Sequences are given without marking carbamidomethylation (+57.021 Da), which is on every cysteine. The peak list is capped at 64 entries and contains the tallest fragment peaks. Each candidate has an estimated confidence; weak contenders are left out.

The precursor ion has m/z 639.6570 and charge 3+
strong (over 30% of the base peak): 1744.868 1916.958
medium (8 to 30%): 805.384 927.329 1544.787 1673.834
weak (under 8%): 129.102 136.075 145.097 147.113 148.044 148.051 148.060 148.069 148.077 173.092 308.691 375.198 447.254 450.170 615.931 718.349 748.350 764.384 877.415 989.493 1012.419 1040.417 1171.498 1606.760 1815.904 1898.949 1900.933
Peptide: TAAENAEKIEDELKAER
Estimated probability: 0.90
Modifications: none
Formula: C79H133N23O32
Monoisotopic mass: 1915.9487 Da
Precursor mass error: +0.2 ppm
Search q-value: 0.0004
Protein match: Leucine-rich repeat flightless-interacting protein 2 (Lrrfip2, Q91WK0)
Organism: Mus musculus
Precursor neutral mass: 1915.949 Da
Residues whose order the peaks leave open: N5-I9, E10-E12, L13-K14, A15-R17
Assigned peaks:
precursor: 1916.96
y15: 1744.87
y14: 1673.83
y13: 1544.79
a2: 145.10
y16: 1815.90
b2: 173.09
y3: 375.20
y8: 989.49
y5 2+: 308.69
y13-NH3 2+: 764.38

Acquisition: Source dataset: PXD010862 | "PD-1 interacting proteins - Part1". organism=Mus musculus. Conditions of this sample: material: CD4+ effector T cells; extract: Strep-Tactin affinity purification of PD-1 complexes. enzyme=trypsin. What were the spectra measured on? Orbitrap Fusion Lumos. Processing: isotope clusters collapsed and converted to charge 1; other peaks left as measured.